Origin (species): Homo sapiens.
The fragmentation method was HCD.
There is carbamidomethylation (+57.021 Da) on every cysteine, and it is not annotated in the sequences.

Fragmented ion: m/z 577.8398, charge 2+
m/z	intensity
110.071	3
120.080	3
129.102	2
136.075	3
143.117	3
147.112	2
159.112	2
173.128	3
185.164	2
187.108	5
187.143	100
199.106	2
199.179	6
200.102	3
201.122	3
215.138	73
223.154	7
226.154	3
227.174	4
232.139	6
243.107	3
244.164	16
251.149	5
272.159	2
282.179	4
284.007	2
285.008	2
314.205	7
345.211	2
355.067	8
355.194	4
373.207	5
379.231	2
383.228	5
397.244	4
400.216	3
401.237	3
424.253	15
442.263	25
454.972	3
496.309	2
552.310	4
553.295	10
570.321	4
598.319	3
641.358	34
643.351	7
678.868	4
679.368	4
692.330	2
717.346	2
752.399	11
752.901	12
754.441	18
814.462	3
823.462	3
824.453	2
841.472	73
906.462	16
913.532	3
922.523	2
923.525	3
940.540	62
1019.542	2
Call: TLVSLAQPTPK 99%
Modified residues: none
Calculated monoisotopic mass: 1153.6707 Da
Precursor error: -4.9 ppm
Cleavages seen: 9 of 10
Precursor neutral mass: 1153.665 Da
Peak labels: a2 187.14; b2 215.14; y8 841.47; y9 940.54; y6 641.36; y4 442.26; y7 754.44; y2 244.16; y4-H2O 424.25; y5-NH3 553.30; b3 314.21; VS internal 187.11; b4-H2O 383.23; y5-H2O 552.31; y5 570.32; SL internal 201.12; y8-H2O 823.46; y2-H2O 226.15; AQ internal 200.10; y9-H2O isotope 923.53; b4 401.24; SL-CO internal 173.13; SLAQ internal 400.22; y1 147.11; y9-H2O 922.52; y1-H2O 129.10; y8-NH3 824.45; VS-CO internal 159.11; b5-H2O 496.31; SLA internal 272.16; PT internal 199.11; y3 345.21